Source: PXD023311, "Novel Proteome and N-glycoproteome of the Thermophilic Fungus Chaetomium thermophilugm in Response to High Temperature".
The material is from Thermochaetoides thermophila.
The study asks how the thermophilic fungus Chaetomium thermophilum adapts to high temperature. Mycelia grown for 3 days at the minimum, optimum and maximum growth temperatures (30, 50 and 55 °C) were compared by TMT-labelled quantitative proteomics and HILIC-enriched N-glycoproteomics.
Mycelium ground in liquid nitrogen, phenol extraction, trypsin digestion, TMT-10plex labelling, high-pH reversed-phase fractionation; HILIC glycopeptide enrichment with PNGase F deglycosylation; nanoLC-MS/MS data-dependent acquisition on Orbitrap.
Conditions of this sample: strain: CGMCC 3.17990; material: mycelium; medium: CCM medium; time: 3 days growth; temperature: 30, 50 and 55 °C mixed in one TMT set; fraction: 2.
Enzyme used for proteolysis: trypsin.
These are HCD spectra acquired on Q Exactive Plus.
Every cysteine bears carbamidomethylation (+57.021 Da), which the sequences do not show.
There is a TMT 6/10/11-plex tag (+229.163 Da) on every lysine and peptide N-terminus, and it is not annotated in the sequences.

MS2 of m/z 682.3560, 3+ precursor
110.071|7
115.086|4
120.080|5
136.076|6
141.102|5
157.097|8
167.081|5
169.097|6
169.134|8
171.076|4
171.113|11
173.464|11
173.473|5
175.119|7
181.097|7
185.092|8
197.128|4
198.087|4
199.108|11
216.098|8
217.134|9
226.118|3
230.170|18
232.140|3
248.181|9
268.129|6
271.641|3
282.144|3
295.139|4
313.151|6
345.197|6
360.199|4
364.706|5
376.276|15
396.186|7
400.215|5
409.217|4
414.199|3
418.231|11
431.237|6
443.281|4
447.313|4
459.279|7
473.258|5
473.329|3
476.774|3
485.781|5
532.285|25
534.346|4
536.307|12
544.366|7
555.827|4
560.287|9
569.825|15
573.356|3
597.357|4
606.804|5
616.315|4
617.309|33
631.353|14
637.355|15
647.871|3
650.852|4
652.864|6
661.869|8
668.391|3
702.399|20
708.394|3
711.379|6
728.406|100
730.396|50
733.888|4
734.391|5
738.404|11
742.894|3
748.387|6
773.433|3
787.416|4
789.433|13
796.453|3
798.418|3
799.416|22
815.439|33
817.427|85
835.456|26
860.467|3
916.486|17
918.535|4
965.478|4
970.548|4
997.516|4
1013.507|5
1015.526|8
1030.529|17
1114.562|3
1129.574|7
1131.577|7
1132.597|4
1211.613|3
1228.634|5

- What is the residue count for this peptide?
  18 amino acid residues.

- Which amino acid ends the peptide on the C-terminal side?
  Arginine, R.

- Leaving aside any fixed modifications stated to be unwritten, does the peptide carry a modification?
  No reportable modification.

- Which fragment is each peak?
  - 175.119: y1
- 232.140: y2
- 360.199: y3
- 431.237: y4
- 532.285: y5
- 631.353: y6
- 728.406: y7
- 364.706: y7++
- 815.439: y8
- 916.486: y9
- 1030.529: y10
- 1131.577: y11
- 1228.634: y12
- 345.197: b1
- 473.258: b2
- 560.287: b3
- 617.309: b4
- 730.396: b5
- 817.427: b6
- 1015.526: b8
- 1129.574: b9
- 711.379: y7-NH3
- 798.418: y8-NH3
- 1013.507: y10-NH3
- 1211.613: y12-NH3
- 799.416: b6-H2O
- 997.516: b8-H2O
- 702.399: a5
- 789.433: a6
- 157.097: int. SP-CO
- 167.081: int. SP-H2O
- 169.134: int. PV-CO
- 171.113: int. GL
- 181.097: int. PT-H2O
- 185.092: int. SP
- 197.128: int. PV
- 198.087: int. QS-H2O
- 199.108: int. PT
- 216.098: int. QS
- 295.139: int. PTN-H2O
- 313.151: int. PTN
- 414.199: int. PTNT
- 230.170: intact tag

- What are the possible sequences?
  1) DQSGLSPTNTSPVTAQGR | firm, 99%

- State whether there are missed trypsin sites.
  No site was missed.

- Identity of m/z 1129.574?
  m/z 1129.574 is due to b9, that is, the first 9 residues (DQSGLSPTN), charge 1+.

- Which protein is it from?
  Acetyltransferase-like protein (CTHT_0045110, G0S9A3, Chaetomium thermophilum), residues 498 to 515.